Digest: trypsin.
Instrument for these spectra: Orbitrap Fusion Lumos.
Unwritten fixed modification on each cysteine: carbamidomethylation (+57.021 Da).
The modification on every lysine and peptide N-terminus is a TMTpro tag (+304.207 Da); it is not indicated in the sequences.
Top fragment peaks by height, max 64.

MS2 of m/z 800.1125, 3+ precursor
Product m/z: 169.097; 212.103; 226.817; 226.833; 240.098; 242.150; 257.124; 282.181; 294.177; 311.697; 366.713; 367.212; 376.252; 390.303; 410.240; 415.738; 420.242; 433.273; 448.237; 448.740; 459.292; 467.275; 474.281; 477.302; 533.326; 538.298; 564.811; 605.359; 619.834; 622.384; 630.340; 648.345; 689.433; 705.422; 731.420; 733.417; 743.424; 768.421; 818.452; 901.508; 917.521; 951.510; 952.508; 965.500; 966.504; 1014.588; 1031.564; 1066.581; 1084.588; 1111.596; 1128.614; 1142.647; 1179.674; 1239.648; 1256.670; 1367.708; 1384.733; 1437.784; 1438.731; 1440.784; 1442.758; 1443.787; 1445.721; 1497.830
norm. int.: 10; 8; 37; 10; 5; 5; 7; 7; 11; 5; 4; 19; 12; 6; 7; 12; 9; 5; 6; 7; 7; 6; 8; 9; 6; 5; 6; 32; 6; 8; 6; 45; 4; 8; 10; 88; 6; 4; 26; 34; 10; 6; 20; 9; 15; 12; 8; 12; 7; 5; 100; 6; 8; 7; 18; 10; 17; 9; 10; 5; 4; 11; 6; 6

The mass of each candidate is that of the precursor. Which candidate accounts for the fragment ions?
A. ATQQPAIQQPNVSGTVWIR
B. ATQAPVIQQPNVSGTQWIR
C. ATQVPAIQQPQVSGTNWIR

The answer is ATQQPAIQQPNVSGTVWIR, option A.

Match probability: 0.99
Marked peaks:
474.281 y(3)+
731.420 y(6)+
818.452 y(7)+
917.521 y(8)+
1031.564 y(9)+
1128.614 y(10)+
564.811 y(10)++
1256.670 y(11)+
1384.733 y(12)+
1497.830 y(13)+
376.252 b(1)+
477.302 b(2)+
605.359 b(3)+
733.417 b(4)+
901.508 b(6)+
1014.588 b(7)+
1142.647 b(8)+
1111.596 y(10)-NH3+
1239.648 y(11)-NH3+
619.834 y(11)-H2O++
1367.708 y(12)-NH3+
952.508 y(17)-H2O++
459.292 b(2)-H2O+
705.422 a(4)+
169.097 PA internal
212.103 PN internal
242.150 IQ internal
257.124 QQ internal
282.181 PAI internal
410.240 QPAI internal
538.298 PAIQQ internal